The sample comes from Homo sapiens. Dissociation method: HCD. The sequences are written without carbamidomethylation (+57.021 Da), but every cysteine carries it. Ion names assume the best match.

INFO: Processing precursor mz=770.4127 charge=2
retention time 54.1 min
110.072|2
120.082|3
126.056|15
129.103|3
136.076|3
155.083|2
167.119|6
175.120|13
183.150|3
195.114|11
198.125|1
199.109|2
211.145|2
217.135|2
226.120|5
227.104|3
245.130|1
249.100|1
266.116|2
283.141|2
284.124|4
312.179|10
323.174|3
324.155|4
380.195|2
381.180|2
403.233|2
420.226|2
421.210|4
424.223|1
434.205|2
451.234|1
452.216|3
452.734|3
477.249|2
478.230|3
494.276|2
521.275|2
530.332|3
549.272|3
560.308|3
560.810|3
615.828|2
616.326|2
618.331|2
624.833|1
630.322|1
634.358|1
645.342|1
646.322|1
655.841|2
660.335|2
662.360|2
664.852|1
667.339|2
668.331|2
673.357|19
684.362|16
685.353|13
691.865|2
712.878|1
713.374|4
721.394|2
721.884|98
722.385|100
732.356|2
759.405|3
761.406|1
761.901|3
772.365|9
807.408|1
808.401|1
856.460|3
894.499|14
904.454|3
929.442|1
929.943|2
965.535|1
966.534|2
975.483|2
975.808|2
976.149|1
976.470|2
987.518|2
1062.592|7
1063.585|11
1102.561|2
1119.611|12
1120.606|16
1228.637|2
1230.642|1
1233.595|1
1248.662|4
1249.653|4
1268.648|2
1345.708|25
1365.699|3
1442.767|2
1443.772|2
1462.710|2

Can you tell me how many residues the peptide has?
Number of residues: 14.

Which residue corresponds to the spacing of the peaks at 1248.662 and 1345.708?
The spacing of 97.046 matches proline (P), whose residue mass is 97.053.

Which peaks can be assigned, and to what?
y1 (175.120), y2 (312.179), y5 (684.362), y7 (894.499), y8 (965.535), y9 (1062.592), y10 (1119.611), y10^2+ (560.308), y11 (1248.662), y11^2+ (624.833), y12 (1345.708), y12^2+ (673.357), y13 (1442.767), y13^2+ (721.884), b2 (195.114), b4 (421.210), b5 (478.230), b7 (646.322), b9 (856.460), b12 (1228.637), b13 (1365.699), y5-NH3 (667.339), y13-NH3^2+ (713.374), a2 (167.119), a7 (618.331), precursor-H2O^2+ (761.406), precursor-NH3^2+ (761.901), internal-GP (155.083), internal-PI-CO (183.150), internal-PQ[+0.9840]-CO (199.109), internal-PI (211.145), internal-PF-CO (217.135), internal-GPA (226.120), internal-PQ[+0.9840] (227.104), internal-PF (245.130), internal-PQ[+0.9840]G (284.124), internal-GPAP (323.174), internal-PPQ[+0.9840] (324.155), internal-PPQ[+0.9840]G (381.180), internal-PQ[+0.9840]GPA (452.216), internal-PPQ[+0.9840]GPA (549.272), immonium H (110.072), immonium F (120.082), y10^2+ isotope (560.810), y13^2+ isotope (722.385), y10 isotope (1120.606), y13 isotope (1443.772)

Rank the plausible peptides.
* PPPQ[+0.9840]GPAPIPFQHR (prob. 99%)

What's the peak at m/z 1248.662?
m/z 1248.662 represents y11, namely the last 11 residues (QGPAPIPFQHR), charge 1+.

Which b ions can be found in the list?
b2, b4, b5, b7, b9, b12 and b13.